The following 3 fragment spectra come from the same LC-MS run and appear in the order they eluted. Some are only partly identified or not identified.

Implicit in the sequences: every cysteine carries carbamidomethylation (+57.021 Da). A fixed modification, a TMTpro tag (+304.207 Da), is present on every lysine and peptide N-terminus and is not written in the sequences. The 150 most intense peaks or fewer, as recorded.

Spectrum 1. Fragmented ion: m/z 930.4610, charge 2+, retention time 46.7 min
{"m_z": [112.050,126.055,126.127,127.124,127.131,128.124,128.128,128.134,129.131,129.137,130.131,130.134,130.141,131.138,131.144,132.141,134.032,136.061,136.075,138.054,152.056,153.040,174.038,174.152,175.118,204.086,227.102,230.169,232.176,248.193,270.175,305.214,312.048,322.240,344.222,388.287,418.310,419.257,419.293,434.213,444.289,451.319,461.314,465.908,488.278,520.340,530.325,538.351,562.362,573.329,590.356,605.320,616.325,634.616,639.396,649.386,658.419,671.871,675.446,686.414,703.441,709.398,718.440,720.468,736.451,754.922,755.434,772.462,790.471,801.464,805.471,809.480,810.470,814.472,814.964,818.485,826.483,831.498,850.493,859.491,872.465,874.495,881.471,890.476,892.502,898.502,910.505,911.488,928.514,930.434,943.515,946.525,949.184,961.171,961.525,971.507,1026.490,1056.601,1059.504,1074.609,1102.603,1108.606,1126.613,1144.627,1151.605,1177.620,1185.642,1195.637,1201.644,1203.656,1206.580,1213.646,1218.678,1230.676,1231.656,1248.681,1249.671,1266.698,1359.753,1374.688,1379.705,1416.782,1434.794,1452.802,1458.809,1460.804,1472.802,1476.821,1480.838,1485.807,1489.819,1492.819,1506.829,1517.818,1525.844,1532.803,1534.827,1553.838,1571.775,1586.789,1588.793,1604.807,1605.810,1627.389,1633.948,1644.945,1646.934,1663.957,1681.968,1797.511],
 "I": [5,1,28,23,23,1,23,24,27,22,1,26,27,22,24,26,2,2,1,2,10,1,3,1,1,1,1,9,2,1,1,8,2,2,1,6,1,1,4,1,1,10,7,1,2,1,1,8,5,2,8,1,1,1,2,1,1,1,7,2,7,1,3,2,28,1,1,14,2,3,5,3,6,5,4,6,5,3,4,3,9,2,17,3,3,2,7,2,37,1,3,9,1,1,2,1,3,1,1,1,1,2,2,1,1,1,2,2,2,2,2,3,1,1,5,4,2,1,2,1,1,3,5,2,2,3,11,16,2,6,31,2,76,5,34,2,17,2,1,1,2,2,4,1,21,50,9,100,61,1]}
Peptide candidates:
  REIS[Phospho]SS[Phospho]PTSK (prob. 55%)
  REISS[Phospho]S[Phospho]PTSK (prob. 40%)
The doubt is over which residue is modified.
Ion assignments for the first candidate: reporter ion at 126.127; y4 at 736.451; reporter ion at 130.141; reporter ion at 129.131; reporter ion at 132.141; reporter ion at 130.134; reporter ion at 128.134; reporter ion at 131.144; reporter ion at 128.128; reporter ion at 127.124; reporter ion at 127.131; reporter ion at 131.138; reporter ion at 129.137; p-H3PO4 2+ at 881.471; b4-H3PO4 at 772.462; y1 at 451.319; intact tag at 305.214; y2 at 538.351; b2 at 590.356; b3 at 703.441; b1 at 461.314; a3 at 675.446; y5-H3PO4 at 805.471; a2 at 562.362; y6-H3PO4 at 892.502; b6-H3PO4 at 1026.490; b5-H3PO4 at 859.491; y4-H2O at 718.440; b3-NH3 at 686.414; b2-NH3 at 573.329; y3 at 639.396; y2-H2O at 520.340; reporter ion at 128.124; y7-H3PO4 at 1059.504; reporter ion at 130.131

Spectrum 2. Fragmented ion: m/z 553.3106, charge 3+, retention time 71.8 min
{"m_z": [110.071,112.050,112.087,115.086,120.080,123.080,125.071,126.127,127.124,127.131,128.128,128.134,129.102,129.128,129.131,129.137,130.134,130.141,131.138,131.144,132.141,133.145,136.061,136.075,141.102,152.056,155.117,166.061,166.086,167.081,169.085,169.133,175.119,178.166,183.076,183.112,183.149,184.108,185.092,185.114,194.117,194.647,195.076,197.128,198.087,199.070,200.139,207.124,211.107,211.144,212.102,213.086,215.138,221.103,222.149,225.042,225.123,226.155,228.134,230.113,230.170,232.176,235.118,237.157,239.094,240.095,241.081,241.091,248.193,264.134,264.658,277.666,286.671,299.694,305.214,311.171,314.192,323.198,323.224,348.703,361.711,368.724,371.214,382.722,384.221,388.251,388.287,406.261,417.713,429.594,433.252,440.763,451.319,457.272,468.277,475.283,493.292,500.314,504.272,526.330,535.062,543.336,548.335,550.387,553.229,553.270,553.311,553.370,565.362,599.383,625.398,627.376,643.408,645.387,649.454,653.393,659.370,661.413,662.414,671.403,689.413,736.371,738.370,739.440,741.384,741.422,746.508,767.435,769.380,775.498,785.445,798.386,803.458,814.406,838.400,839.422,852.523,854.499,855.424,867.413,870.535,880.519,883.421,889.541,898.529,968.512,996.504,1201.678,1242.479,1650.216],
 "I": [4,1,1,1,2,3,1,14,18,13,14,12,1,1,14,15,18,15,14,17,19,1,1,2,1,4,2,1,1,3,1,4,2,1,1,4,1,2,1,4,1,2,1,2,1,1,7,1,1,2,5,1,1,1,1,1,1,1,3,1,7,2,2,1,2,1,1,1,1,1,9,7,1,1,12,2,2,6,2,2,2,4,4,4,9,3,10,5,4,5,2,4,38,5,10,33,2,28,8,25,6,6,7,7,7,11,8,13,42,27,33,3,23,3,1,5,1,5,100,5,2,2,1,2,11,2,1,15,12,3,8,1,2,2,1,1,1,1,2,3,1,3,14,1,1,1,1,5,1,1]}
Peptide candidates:
  TS[Phospho]PVNLPNK (prob. 99%)
Share of listed intensity explained: 56%; Cleavages seen: 7 of 8; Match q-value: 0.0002
Ion assignments: y3 at 662.414; y2 at 565.362; y1 at 451.319; b2-H3PO4 at 475.283; reporter ion at 132.141; reporter ion at 127.124; reporter ion at 130.134; reporter ion at 131.144; reporter ion at 129.137; reporter ion at 130.141; b5 at 883.421; reporter ion at 126.127; reporter ion at 131.138; reporter ion at 128.128; reporter ion at 129.131; reporter ion at 127.131; reporter ion at 128.134; b4 at 769.380; intact tag at 305.214; a4 at 741.384; b5-H3PO4 at 785.445; p 3+ at 553.311; int. NL-CO at 200.139; y2-NH3 at 548.335; y3-NH3 2+ at 323.198; y7 2+ at 543.336; b1 at 406.261; int. PN at 212.102; b4-H3PO4 at 671.403; int. PV-CO at 169.133; y4 2+ at 388.251; y4 at 775.498; y3-NH3 at 645.387; int. NL at 228.134; int. PV at 197.128; int. PVN at 311.171; int. PN-CO at 184.108; int. LP at 211.144; a5 at 855.424; int. LP-CO at 183.149; y5 at 889.541; b6-H3PO4 at 898.529; reporter ion at 133.145; b6 at 996.504; a6 at 968.512; reporter ion at 129.128

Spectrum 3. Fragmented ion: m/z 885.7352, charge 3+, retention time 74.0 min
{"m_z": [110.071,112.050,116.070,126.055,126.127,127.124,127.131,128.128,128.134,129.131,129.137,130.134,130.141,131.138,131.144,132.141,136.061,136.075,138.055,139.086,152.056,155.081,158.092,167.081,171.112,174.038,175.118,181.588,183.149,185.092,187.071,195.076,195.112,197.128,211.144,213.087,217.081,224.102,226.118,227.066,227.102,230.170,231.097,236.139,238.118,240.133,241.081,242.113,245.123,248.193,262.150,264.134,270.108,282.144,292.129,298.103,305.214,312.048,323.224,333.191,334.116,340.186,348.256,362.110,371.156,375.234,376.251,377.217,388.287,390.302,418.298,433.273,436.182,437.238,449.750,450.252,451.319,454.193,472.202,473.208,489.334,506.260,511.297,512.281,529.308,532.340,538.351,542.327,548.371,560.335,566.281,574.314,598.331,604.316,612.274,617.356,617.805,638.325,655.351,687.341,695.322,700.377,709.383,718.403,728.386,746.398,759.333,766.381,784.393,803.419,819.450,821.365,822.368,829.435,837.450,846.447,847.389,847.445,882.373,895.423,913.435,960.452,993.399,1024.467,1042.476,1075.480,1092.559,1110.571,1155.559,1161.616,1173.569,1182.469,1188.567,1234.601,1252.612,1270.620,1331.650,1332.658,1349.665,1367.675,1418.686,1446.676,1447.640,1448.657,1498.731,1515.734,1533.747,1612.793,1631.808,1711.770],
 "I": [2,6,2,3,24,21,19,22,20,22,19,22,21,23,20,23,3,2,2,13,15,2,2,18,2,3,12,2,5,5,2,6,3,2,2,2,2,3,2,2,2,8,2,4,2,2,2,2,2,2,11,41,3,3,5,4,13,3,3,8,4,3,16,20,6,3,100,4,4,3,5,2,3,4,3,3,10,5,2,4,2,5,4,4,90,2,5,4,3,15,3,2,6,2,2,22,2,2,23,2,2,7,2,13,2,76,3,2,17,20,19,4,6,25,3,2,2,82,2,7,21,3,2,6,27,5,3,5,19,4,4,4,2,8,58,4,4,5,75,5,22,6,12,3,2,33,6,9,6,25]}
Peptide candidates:
  APSGETPPS[Phospho]PPLEEEGS[Phospho]PGLSR (prob. 95%)
Share of listed intensity explained: 73%; Cleavages seen: 12 of 21; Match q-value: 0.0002
Ion assignments: b1 at 376.251; y5 at 529.308; b6 at 847.445; b5 at 746.398; y13-H3PO4 at 1349.665; y12-H3PO4 at 1252.612; b12 at 1515.734; y10-H3PO4 at 1042.476; b6-H2O at 829.435; reporter ion at 126.127; y7-H3PO4 at 655.351; reporter ion at 131.138; reporter ion at 132.141; reporter ion at 128.128; b4 at 617.356; reporter ion at 130.134; reporter ion at 129.131; reporter ion at 130.141; y9-H3PO4 at 913.435; reporter ion at 127.124; reporter ion at 128.134; int. PPS[Phospho] at 362.110; reporter ion at 131.144; reporter ion at 129.137; a6 at 819.450; y11-H3PO4 at 1155.559; reporter ion at 127.131; int. PS-H2O at 167.081; y8-H3PO4 at 784.393; a1 at 348.256; b3 at 560.335; intact tag at 305.214; a5 at 718.403; y1 at 175.118; y13 at 1447.640; y2 at 262.150; int. PSGE at 371.156; y6-H3PO4 at 598.331; int. PL-CO at 183.149; b9-H3PO4 at 1110.571; int. PS at 185.092; y5-NH3 at 512.281; b3-H2O at 542.327; y5-H2O at 511.297; int. PPLE at 437.238; int. PLE at 340.186; int. PSG-H2O at 224.102; y3 at 375.234; int. PPLEE at 566.281; int. PP at 195.112; int. PSGET at 472.202; int. ET-H2O at 213.087; int. PG at 155.081; y1-NH3 at 158.092; a3 at 532.340; y8 at 882.373; int. PPLEEE at 695.322; int. ET at 231.097; y9-H2O at 993.399; int. GE at 187.071; int. PSG at 242.113; int. GL at 171.112; int. PL at 211.144; y2-NH3 at 245.123; b5-H2O at 728.386

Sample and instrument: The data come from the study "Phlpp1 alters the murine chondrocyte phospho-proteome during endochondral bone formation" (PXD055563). Origin (species): Mus musculus. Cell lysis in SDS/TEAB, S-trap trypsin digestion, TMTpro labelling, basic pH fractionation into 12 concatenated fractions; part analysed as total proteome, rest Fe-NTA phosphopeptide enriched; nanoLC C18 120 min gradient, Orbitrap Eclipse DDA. enzyme=trypsin.